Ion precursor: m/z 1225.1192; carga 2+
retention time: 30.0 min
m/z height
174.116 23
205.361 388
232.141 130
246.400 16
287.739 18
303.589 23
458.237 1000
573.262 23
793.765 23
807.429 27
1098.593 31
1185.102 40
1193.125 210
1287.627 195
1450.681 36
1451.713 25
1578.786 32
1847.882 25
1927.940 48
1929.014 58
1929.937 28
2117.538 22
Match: KM(ox)VLNGPDKYPGANYVIDPEGR (fairly high, 90%)
Modifications: oxidation on M2 | Calculated mass: 2448.2107 Da | Share of listed intensity explained: 62% | Bonds covered: 7 of 21 | Residues the ladder does not order: K1-N5, G6-D8, P11-I17, P19-E20, G21-R22
Ions assigned:
232.141	y2
458.237	y4
573.262	y5
807.429	b8-CH4SO
1098.593	b10-CH4SO
1287.627	y12
1450.681	y13
1578.786	y14
1847.882	y17

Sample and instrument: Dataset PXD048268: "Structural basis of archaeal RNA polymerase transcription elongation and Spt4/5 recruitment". Sampled organism(s): Pyrococcus furiosus. Sample conditions: material: His-tag affinity eluate from cell lysate; genotype: His-tagged rpoD (RNA polymerase subunit D); treatment: pulldown bait: His-tagged RNA polymerase; time: 12 hours growth; medium: half-strength SME with yeast extract, peptone, pyruvate; setting: 95 °C, anaerobic. Proteins were digested with trypsin. The instrument was Q Exactive HF.